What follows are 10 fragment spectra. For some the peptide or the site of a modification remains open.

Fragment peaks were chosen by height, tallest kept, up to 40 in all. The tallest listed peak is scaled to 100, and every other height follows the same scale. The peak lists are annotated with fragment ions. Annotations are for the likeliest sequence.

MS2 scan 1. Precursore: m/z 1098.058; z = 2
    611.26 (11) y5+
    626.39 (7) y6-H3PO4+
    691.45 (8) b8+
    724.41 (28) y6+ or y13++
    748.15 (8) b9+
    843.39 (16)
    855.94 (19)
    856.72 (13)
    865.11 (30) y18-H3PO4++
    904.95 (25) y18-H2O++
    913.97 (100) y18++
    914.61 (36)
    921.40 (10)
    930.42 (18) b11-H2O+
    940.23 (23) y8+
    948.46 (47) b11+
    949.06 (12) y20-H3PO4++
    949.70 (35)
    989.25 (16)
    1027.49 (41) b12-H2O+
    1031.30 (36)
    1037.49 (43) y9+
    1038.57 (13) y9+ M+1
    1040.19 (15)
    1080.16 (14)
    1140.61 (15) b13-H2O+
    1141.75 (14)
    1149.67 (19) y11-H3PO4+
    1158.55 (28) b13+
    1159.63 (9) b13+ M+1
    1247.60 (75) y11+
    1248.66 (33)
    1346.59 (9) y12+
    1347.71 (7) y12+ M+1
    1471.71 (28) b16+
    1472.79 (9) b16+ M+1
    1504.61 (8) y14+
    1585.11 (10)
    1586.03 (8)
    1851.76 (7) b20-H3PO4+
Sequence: ISPAPPGAGTVPIPTDLPTS(+79.97)AR
Est. probability: 50%
Not ruled out: ISPAPPGAGTVPIPTDLPT(+79.97)SAR, 45%
Localization is not certain.
Observed mass: 2194.101 Da

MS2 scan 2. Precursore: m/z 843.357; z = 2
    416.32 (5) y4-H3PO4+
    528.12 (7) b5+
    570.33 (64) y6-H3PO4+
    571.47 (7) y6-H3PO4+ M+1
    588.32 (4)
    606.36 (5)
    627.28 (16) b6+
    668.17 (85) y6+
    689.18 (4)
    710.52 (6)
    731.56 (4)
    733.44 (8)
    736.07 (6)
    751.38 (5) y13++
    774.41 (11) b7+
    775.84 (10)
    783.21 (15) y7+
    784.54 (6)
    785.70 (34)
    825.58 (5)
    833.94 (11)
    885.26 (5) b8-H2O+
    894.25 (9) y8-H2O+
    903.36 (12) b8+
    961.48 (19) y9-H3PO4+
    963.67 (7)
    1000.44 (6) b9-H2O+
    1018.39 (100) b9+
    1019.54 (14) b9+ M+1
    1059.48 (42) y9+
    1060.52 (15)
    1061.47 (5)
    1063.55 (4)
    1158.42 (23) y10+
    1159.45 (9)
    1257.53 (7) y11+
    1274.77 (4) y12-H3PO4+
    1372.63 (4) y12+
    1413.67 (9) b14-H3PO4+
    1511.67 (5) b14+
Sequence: LAEDVVM(+15.99)EDPGS(+79.97)TAR
Est. probability: 70%
Not ruled out: LAEDVVM(+15.99)EDPGST(+79.97)AR, 30%
Localization is not certain.
Observed mass: 1684.699 Da

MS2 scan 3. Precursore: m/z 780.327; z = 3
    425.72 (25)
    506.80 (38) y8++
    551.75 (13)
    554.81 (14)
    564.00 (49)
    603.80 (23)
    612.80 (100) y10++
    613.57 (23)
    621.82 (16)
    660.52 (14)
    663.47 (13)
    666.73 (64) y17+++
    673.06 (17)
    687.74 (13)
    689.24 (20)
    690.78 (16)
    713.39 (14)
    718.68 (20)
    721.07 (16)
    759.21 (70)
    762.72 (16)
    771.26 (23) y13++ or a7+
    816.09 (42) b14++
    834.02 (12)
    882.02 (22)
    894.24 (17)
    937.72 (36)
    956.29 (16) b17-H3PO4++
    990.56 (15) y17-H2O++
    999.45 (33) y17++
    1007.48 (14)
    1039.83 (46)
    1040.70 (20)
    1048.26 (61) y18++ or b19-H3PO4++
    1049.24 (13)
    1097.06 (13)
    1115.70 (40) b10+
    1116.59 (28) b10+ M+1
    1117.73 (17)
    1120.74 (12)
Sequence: M(+15.99)PPLNTENSDPDM(+15.99)RPNS(+79.97)PSK
Est. probability: 85%
Not ruled out: M(+15.99)PPLNTENSDPDM(+15.99)RPNSPS(+79.97)K, 15%
Localization is not certain.
Formula: C91H148N27O39PS2
Intensity explained: 43%
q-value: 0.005
Observed mass: 2337.959 Da
Stretches of unproven order: M1-P3, L4-D10, P11-D12, M13-R14, P15-K20

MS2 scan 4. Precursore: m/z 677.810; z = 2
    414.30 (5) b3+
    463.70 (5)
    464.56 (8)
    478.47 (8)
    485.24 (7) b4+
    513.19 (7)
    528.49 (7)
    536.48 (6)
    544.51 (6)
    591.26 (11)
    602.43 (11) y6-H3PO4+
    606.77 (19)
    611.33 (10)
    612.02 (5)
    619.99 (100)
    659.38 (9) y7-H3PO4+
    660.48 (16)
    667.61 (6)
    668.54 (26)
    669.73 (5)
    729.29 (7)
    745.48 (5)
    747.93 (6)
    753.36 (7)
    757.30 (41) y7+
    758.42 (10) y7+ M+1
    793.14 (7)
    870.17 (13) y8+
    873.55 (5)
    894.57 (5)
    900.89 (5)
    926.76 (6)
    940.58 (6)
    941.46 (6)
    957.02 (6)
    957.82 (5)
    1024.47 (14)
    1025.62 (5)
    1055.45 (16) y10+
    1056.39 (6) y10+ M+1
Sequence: WLNALGGNTS(+79.97)NK
Est. probability: 60%
Not ruled out: WLNALGGNT(+79.97)SNK, 30%
Localization is not certain.
Observed mass: 1353.605 Da

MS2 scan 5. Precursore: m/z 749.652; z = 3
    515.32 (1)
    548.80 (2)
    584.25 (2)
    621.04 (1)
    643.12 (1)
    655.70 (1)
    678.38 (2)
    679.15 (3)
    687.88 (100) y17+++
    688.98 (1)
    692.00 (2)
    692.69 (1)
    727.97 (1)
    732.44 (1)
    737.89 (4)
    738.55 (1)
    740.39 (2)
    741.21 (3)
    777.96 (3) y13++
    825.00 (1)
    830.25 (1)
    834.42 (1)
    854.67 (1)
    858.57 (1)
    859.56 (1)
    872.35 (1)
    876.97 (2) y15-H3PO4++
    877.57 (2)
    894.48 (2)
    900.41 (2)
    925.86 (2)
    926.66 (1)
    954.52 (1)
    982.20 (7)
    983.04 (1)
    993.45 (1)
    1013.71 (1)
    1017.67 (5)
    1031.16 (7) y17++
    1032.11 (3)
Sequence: GEPLS(+79.97)EEEEADEEAHVLQR
Est. probability: 90%
Formula: C89H140N25O41P
Intensity explained: 64%
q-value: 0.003
Observed mass: 2245.934 Da
Stretches of unproven order: G1-E2, P3-E6, E7-R19

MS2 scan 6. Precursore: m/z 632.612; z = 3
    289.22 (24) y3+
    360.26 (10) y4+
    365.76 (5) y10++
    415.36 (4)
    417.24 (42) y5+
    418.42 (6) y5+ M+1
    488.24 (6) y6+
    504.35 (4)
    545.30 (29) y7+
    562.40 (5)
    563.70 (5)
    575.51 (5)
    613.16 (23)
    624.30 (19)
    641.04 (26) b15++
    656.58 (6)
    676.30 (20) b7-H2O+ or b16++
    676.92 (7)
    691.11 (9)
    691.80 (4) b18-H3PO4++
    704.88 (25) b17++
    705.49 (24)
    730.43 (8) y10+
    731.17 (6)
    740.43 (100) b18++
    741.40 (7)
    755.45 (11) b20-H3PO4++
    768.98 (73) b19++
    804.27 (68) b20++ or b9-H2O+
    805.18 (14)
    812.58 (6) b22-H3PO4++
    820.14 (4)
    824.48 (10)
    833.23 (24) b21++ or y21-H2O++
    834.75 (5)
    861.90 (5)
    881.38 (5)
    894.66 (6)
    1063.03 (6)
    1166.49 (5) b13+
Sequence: VLAGGS(+79.97)EAGGSEAGGAGAGAGGR
Est. probability: 75%
Not ruled out: VLAGGSEAGGS(+79.97)EAGGAGAGAGGR, 15%
Localization is not certain.
Observed mass: 1894.814 Da

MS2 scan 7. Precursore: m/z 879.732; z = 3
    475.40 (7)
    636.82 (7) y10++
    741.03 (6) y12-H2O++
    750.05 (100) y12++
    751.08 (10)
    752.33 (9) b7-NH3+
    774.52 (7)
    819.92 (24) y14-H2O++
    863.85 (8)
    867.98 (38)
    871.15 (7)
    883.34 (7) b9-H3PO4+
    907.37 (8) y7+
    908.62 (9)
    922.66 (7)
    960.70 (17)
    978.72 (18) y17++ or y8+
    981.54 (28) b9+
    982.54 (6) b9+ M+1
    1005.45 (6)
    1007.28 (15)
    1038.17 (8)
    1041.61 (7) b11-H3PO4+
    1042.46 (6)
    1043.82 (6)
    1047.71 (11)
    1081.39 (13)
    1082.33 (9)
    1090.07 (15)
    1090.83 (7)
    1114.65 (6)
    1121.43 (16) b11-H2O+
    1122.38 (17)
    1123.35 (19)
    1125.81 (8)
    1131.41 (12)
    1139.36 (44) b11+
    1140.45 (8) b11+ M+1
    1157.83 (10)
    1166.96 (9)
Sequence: GFT(+79.97)APQSVLGTPEFM(+15.99)APELYEEK
Est. probability: 50%
Not ruled out: GFTAPQS(+79.97)VLGTPEFM(+15.99)APELYEEK, 40%
Localization is not certain.
Observed mass: 2636.174 Da

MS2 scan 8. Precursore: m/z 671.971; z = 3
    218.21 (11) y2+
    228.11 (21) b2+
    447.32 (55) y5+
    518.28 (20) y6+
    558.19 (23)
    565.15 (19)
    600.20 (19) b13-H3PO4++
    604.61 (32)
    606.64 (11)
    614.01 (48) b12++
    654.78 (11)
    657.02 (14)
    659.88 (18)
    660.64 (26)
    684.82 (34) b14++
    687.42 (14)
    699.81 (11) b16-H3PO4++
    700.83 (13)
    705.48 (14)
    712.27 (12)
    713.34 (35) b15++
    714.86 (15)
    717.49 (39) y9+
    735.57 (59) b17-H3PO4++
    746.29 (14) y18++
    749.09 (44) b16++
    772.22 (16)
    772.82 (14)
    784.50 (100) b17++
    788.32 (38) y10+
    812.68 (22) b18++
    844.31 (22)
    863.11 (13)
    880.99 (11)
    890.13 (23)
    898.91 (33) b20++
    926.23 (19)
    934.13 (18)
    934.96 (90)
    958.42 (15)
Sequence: RAS(+79.97)QTGDSASNAAAGAAGTAAK
Est. probability: 45%
Not ruled out: RASQTGDSAS(+79.97)NAAAGAAGTAAK, 20%; RASQTGDS(+79.97)ASNAAAGAAGTAAK, 20%; RASQT(+79.97)GDSASNAAAGAAGTAAK, 15%
Localization is not certain.
Observed mass: 2012.891 Da

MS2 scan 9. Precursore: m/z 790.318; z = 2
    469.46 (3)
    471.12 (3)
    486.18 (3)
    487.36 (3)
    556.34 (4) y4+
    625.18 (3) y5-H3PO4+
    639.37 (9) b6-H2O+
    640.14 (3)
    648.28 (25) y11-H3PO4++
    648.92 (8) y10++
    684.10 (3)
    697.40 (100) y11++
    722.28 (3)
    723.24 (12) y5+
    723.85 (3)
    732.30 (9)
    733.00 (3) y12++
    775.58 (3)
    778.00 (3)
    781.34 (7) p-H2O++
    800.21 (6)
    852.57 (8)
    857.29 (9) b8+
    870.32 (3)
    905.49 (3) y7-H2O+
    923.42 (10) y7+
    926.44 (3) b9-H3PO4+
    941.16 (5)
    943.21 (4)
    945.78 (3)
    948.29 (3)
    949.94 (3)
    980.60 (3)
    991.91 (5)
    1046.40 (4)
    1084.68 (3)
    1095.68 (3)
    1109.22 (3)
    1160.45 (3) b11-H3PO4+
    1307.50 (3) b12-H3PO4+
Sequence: DAPEDESLS(+79.97)SFFR
Est. probability: 90%
Not ruled out: DAPEDESLSS(+79.97)FFR, 10%
Localization is not certain.
Formula: C65H95N16O28P
Intensity explained: 69%
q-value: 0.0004
Observed mass: 1578.621 Da
Stretches of unproven order: E4-E6, S7-L8, S10-R13

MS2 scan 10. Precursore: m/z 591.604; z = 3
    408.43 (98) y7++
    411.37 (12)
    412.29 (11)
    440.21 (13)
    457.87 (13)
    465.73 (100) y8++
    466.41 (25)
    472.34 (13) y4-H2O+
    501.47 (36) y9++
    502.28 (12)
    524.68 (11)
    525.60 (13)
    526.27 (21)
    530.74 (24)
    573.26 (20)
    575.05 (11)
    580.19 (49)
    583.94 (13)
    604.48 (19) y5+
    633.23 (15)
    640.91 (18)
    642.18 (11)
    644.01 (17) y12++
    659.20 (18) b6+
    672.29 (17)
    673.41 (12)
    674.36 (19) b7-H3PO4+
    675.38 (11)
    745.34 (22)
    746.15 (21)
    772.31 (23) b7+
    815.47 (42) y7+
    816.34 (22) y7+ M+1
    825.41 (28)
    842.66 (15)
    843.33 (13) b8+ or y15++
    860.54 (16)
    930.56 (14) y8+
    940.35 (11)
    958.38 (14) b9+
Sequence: SFT(+79.97)ATALADPNNPAFR
Est. probability: 45%
Not ruled out: S(+79.97)FTATALADPNNPAFR, 30%; SFTAT(+79.97)ALADPNNPAFR, 15%
Localization is not certain.
Observed mass: 1771.790 Da

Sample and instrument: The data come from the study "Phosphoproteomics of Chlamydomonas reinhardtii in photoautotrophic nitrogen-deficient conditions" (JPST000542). The study asks which phosphorylation events depend on the kinase TAR1 in Chlamydomonas reinhardtii under photoautotrophic nitrogen-deficient conditions with air containing 5% CO2. Wild type, the tar1-1 mutant and a third line (C1, probably a complemented line) were sampled at 0, 0.5 and 6 h, with four replicates each, for phosphoproteomics. Digestion: trypsin. Acquired on LTQ Orbitrap. MS2 resolution: low (0.5 m/z tolerance).